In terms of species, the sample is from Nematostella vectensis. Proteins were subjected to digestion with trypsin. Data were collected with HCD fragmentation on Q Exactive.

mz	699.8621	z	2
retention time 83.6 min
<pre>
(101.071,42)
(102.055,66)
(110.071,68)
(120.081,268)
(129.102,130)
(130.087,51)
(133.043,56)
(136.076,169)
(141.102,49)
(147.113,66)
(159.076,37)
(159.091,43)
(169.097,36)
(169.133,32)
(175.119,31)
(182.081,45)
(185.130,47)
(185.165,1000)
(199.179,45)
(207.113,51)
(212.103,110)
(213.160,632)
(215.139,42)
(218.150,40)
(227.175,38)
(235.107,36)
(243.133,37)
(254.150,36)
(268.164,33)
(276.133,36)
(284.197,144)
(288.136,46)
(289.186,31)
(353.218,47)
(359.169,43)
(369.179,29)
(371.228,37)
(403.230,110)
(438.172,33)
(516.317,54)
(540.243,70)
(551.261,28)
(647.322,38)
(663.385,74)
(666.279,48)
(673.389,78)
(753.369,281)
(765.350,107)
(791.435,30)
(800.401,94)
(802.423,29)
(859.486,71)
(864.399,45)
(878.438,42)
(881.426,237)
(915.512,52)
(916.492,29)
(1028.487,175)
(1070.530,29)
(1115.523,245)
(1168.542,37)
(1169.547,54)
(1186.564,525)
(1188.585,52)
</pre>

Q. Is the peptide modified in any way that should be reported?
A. Negative.

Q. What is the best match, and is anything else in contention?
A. VIASFQGRPNFY
Estimated probability: 99%

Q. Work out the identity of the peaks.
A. [(101.071, "imm Q"), (120.081, "imm F"), (136.076, "imm Y"), (159.076, "internal AS"), (182.081, "y1"), (185.130, "internal IA"), (185.165, "a2"), (207.113, "internal SF-CO"), (212.103, "internal PN"), (213.160, "b2"), (235.107, "internal SF"), (276.133, "internal FQ"), (284.197, "b3"), (353.218, "b4-H2O"), (359.169, "internal PNF"), (371.228, "b4"), (540.243, "y4"), (753.369, "y6"), (859.486, "b8"), (864.399, "y7-NH3"), (881.426, "y7"), (1028.487, "y8"), (1115.523, "y9"), (1169.547, "y10-NH3"), (1186.564, "y10")]